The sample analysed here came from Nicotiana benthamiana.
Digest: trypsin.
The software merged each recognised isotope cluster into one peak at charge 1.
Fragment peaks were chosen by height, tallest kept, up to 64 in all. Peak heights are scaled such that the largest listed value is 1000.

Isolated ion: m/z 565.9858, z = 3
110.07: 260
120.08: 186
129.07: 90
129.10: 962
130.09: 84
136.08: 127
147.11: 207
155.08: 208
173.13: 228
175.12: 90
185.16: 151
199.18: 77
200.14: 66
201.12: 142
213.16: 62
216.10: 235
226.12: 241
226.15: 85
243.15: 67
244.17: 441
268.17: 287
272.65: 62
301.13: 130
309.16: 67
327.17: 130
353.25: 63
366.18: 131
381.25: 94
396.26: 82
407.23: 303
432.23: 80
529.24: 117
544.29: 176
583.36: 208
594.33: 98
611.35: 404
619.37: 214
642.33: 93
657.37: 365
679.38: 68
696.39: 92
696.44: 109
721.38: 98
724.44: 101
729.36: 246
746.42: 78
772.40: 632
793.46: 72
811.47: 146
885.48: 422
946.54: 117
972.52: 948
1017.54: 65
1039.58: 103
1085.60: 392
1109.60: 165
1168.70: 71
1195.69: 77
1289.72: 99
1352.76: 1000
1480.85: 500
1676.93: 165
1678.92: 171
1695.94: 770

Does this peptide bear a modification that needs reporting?
No.

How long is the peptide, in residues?
Residue count: 15.

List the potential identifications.
TNKPGILSLDIHYPK
Reliability: 99%

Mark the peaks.
147.11 = y1, 244.17 = y2, 407.23 = y3, 544.29 = y4, 272.65 = y4++, 657.37 = y5, 772.40 = y6, 885.48 = y7, 972.52 = y8, 1085.60 = y9, 1352.76 = y12, 1480.85 = y13, 216.10 = b2, 611.35 = b6, 724.44 = b7, 811.47 = b8, 1039.58 = b10, 1289.72 = b12, 129.10 = y1-H2O, 130.09 = y1-NH3, 226.15 = y2-H2O, 327.17 = b3-NH3, 594.33 = b6-NH3, 793.46 = b8-H2O, 583.36 = a6, 696.44 = a7, 1695.94 = precursor, 155.08 = int. PG, 173.13 = int. LS-CO, 201.12 = int. LS, 243.15 = int. NK, 268.17 = int. PGI, 301.13 = int. HY, 366.18 = int. DIH, 381.25 = int. PGIL, 396.26 = int. KPGI, 529.24 = int. DIHY, 110.07 = immonium H, 136.08 = immonium Y

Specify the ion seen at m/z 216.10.
The signal at m/z 216.10 is annotated b2: the first 2 residues (TN), charge 1+.

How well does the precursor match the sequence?
Calculated m/z: 565.9858; error: 0.0 ppm.